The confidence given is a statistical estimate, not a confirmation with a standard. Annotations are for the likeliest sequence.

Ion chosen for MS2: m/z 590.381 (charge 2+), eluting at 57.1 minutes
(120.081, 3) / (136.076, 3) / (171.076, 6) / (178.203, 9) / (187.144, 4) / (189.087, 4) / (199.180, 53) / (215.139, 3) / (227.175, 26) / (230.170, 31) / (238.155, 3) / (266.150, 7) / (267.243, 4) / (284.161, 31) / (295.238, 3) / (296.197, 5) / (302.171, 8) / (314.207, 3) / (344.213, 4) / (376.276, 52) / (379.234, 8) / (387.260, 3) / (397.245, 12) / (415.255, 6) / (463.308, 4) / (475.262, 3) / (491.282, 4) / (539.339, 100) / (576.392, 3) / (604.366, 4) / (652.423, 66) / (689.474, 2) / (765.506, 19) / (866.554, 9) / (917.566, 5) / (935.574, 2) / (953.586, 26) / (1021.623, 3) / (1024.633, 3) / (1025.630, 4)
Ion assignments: y1 +K[TMT6plex] at 376.276, y2 +Y at 539.339, y3 +I at 652.423, y4 +L at 765.506, y5 +T at 866.554, y6 +S at 953.586, b2 +LI at 227.175, b3 +S at 314.207, b4 +T at 415.255, y6-H2O at 935.574, b3-H2O at 296.197, b4-H2O at 397.245, a2 at 199.180, a4 at 387.260, internal-ST-H2O at 171.076, internal-TL-CO at 187.144, internal-ST at 189.087, internal-TL at 215.139, internal-IST-H2O at 284.161, internal-IST at 302.171, Y immonium at 136.076, cleaved tag at 230.170
Plausible peptides:
#1 LISTLIYK[TMT6plex] (confidence 0.99)
PTMs: a TMT 6/10/11-plex tag on K8
Intensity explained: 86%
Species: Mus musculus
Observed mass: 1178.747 Da

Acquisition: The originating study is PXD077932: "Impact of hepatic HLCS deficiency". Source species: Mus musculus. Experimental condition: run type: fraction series; material: liver; genotype: Hlcs floxed; time: 24 h fasted; tmt mix: eGFP-injected control and iCre-injected Hlcs liver knockout; fraction: 12. The digesting enzyme was trypsin. For these measurements the instrument was Orbitrap Fusion Lumos and fragmentation was done by HCD.